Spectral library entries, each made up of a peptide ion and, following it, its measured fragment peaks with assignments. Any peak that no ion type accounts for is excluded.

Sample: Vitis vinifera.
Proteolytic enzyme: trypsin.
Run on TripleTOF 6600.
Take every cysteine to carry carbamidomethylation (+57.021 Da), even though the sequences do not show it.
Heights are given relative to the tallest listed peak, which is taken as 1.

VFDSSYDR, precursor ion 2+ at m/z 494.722
120.081 (0.57) (imm(F))
136.075 (0.14) (imm(Y))
175.120 (0.14) (y1)
219.148 (0.40) (a2)
247.143 (0.34) (b2)
362.174 (0.10) (b3)
453.200 (0.04) (y3)
536.243 (0.04) (b5)
540.228 (0.07) (y4)
609.272 (0.04) (y5-18)
627.272 (0.49) (y5)
724.295 (0.04) (y6-18)
725.287 (0.04) (y6-17)
742.302 (1.00) (y6)
871.363 (0.04) (y7-18)
889.371 (0.32) (y7)
ID confidence: high, 99%

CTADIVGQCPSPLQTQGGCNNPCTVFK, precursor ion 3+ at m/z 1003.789
101.072 (0.16) (imm(Q))
129.100 (0.16) (y1-18)
133.039 (0.16) (a1)
147.110 (0.09) (y1)
234.091 (0.16) (a2)
244.078 (0.09) (b2-18)
262.086 (0.16) (b2)
285.154 (0.09) (int VGQ)
294.182 (0.48) (y2)
300.154 (0.09) (int ADI)
315.100 (0.09) (b3-18)
333.128 (0.09) (b3)
339.204 (0.31) (int PLQ)
359.136 (0.16) (int PCT)
430.146 (0.09) (b4-18)
445.186 (0.09) (int VGQC)
448.154 (0.82) (b4)
458.210 (0.09) (int PCTV)
494.298 (0.16) (y4)
533.233 (0.16) (a5)
543.214 (0.09) (b5-18)
561.229 (0.34) (b5)
568.307 (0.16) (int PLQTQ)
632.304 (0.16) (a6)
654.314 (0.09) (y5)
660.295 (0.17) (b6)
751.386 (1.00) (y6)
865.434 (0.31) (y7)
961.418 (0.09) (y8-18)
979.453 (0.09) (y8)
1005.398 (0.24) (b9)
1083.005 (0.09) (y19^2+)
1196.533 (0.16) (y10)
1236.521 (0.16) (y11-17)
1253.534 (0.52) (y11)
1381.588 (0.24) (y12)
1482.630 (0.35) (y13)
ID confidence: high, 99%

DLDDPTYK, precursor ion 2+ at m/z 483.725
130.085 (0.02) (y1-17)
136.077 (0.28) (imm(Y))
137.077 (0.03) (imm(Y) isotope)
147.114 (0.02) (y1)
199.106 (0.02) (int PT)
201.124 (1.00) (a2)
229.119 (0.18) (b2)
310.175 (0.04) (y2)
344.144 (0.04) (b3)
411.223 (0.02) (y3)
459.175 (0.02) (b4)
490.268 (0.03) (y4-18)
508.278 (0.31) (y4)
623.299 (0.13) (y5)
720.316 (0.02) (y6-18)
738.328 (0.40) (y6)
ID confidence: high, 99%

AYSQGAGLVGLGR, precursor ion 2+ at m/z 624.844
175.112 (0.23) (y1)
207.115 (0.66) (a2)
232.136 (0.43) (y2)
235.110 (0.58) (b2)
402.249 (0.43) (y4)
432.181 (0.12) (b4-18)
501.307 (0.23) (y5)
671.416 (1.00) (y7)
742.464 (0.23) (y8)
799.473 (0.92) (y9)
910.516 (0.12) (y10-17)
927.553 (0.23) (y10)
996.532 (0.12) (y11-18)
1014.579 (0.43) (y11)
ID confidence: fairly high, 90%